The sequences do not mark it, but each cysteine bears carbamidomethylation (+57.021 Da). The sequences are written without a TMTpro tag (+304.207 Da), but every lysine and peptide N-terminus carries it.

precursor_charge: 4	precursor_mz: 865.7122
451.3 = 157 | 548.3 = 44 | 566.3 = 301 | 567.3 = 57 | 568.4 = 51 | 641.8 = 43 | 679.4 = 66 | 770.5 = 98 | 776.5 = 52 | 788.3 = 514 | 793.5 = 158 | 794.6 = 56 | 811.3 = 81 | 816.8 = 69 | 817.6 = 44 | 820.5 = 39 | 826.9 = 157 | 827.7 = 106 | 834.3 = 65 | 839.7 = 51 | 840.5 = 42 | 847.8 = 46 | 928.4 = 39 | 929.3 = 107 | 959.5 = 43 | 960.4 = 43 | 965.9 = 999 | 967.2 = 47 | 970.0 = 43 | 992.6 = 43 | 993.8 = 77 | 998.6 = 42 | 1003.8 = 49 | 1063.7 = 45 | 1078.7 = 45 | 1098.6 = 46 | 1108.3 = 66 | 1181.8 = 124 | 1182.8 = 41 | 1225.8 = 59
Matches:
* DKPSVFSGLLGFEDNFSSMNLDK (confident)
Monoisotopic mass: 3458.8213 Da
Precursor mass error: -0.5 ppm
Intensity explained: 37%
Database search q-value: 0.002
Protein: Inositol polyphosphate 5-phosphatase OCRL (OCRL, Q01968)
Residues: 140-162
Precursor neutral mass: 3458.820 Da
Fragment ions: 451.3 [y1]; 548.3 [y2-H2O]; 566.3 [y2]; 567.3 [y2 iso1]; 679.4 [y3]; 770.5 [b9²⁺]; 776.5 [y4-NH3]; 793.5 [y4]; 794.6 [y4 iso1]; 826.9 [b10²⁺]; 929.3 [b12²⁺]; 993.8 [b13²⁺]; 1098.6 [y7]; 1108.3 [b15²⁺]; 1181.8 [b16²⁺]

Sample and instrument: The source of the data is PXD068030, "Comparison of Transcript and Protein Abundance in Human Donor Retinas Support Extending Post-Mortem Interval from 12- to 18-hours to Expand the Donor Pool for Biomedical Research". Derived from Homo sapiens. Sample details: material: retina (macular punch inferior to fovea); mixed in multiplex: post-mortem interval 12 h and 18 h, 7 donors; fraction: high pH fraction 33% acetonitrile. The enzyme used for digestion was trypsin. Mass spectrometer Orbitrap Eclipse, fragmentation CID. Fragment masses are of low resolution, good to about 0.5 m/z.